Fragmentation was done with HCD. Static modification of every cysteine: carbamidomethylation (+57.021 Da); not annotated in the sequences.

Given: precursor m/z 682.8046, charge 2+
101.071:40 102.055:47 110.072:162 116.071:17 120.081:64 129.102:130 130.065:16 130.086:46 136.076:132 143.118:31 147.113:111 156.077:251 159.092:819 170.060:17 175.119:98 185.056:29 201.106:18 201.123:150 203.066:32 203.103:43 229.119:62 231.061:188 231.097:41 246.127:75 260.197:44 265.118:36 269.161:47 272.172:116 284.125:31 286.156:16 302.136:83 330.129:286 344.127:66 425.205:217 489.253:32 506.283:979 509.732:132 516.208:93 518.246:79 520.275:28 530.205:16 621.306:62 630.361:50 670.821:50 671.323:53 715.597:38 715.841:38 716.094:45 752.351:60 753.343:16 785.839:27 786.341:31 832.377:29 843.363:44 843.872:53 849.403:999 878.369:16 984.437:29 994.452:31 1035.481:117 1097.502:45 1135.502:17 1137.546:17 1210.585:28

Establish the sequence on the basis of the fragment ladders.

With m/z 682.8046 and charge 2+, the precursor has a neutral mass of 1363.595 Da.

y ions: C-terminus first, starting mass water plus a proton (19.018):
y1 175.119: +156.101 = R
y2 272.172: +97.053 = P
y4 506.283: +234.111 = a gap that may be A + Y, or F + S, or H + P (this step gives no order)
y5 621.306: +115.023 = D
y6 752.351: +131.045 = M
y7 849.403: +97.052 = P
y8 1035.481: +186.078 = W
Last y -> MH+ (whole peptide): 329.12 = residues not identified by this step

For the b series, read from the N-terminus and start from a proton (1.007):
b2 231.061: +230.054 = a mass that would fit D + D
b3 330.129: +99.068 = V
b4 516.208: +186.079 = W

Partial sequence: <230.054>VWPMD<234.111>PR.

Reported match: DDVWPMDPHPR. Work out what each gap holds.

The gap of 230.054 is DD, calculated 230.054.
The gap of 234.111 is PH, calculated 234.112.
Total: 1363.598 Da calculated, 1363.595 Da from the precursor.

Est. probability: 99%
Fragment matches: 175.119 [y1 +R]; 272.172 [y2 +P]; 506.283 [y4 +PH]; 621.306 [y5 +D]; 752.351 [y6 +M]; 849.403 [y7 +P]; 425.205 [y7++]; 1035.481 [y8 +W]; 518.246 [y8++]; 231.061 [b2 +DD]; 330.129 [b3 +V]; 516.208 [b4 +W]; 489.253 [y4-NH3]; 832.377 [y7-NH3]; 509.732 [y8-NH3++]; 203.066 [a2]; 302.136 [a3]; 286.156 [internal VW]; 344.127 [internal PMD]; 530.205 [internal WPMD]; 110.072 [imm. H]; 159.092 [imm. W]